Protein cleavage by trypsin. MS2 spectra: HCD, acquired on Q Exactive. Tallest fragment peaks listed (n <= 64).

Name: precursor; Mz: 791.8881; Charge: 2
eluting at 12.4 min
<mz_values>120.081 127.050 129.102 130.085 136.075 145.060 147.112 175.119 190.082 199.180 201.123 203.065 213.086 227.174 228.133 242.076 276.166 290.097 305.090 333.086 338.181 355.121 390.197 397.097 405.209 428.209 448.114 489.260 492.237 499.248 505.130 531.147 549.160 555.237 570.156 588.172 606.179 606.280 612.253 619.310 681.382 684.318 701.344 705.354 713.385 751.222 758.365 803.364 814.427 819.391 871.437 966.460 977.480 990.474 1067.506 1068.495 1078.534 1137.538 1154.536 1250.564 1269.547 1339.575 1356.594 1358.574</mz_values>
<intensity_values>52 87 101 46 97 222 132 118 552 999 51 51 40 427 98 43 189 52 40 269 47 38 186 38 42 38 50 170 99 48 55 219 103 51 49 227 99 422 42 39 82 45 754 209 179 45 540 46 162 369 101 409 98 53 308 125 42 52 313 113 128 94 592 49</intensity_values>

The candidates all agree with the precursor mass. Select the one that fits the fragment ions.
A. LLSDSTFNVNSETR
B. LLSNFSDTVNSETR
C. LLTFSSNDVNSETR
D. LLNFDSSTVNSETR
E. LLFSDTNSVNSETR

Answer: A (LLSDSTFNVNSETR).

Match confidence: 0.99
Peaks accounted for:
  175.119 y1
  276.166 y2
  405.209 y3
  492.237 y4
  606.280 y5
  705.354 y6
  819.391 y7
  966.460 y8
  1067.506 y9
  1154.536 y10
  1269.547 y11
  1356.594 y12
  227.174 b2
  977.480 b9
  1339.575 y12-NH3
  199.180 a2
  201.123 int LS
  203.065 int SD
  290.097 int SDS
  120.081 immonium F